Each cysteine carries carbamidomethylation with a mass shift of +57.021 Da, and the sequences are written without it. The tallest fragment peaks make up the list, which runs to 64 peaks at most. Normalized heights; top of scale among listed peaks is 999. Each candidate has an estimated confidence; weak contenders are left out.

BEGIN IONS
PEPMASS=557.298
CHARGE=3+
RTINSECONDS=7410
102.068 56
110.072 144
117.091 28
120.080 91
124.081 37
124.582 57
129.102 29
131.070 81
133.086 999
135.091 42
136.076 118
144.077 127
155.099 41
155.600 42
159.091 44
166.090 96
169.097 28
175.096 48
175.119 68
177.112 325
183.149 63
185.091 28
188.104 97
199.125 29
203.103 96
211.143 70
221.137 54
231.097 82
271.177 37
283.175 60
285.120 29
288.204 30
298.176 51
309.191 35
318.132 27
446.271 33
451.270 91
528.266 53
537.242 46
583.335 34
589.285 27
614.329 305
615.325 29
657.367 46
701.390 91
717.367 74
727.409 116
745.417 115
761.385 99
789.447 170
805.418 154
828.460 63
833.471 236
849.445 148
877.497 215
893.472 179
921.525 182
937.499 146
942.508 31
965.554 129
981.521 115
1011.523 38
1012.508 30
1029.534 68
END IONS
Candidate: TESPIISNTLYYIR
ID confidence: 0.99
Modifications: none | Bonds covered: 11 of 13 | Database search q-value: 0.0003 | From protein: Cytochrome c oxidase assembly factor 1 (COA1, P40452) | Position in protein: 97-110 | Measured neutral mass: 1668.872 Da | Residues the ladder does not order: T1-E2, P4-I5
Identified fragments:
ion	m/z
immonium Y	136.076
y1	175.119
a2	203.103
b2	231.097
y2-NH3	271.177
y2	288.204
b3	318.132
y3	451.270
b5	528.266
y4	614.329
y5	727.409
y6	828.460
y7	942.508
y8-H2O	1011.523
y8-NH3	1012.508
y8	1029.534

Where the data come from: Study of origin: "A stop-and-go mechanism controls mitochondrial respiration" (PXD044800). The biological material was derived from Saccharomyces cerevisiae. The sample: material: mitochondria. Digestion of the proteins employed trypsin. Instrument for these spectra: Orbitrap Exploris 480.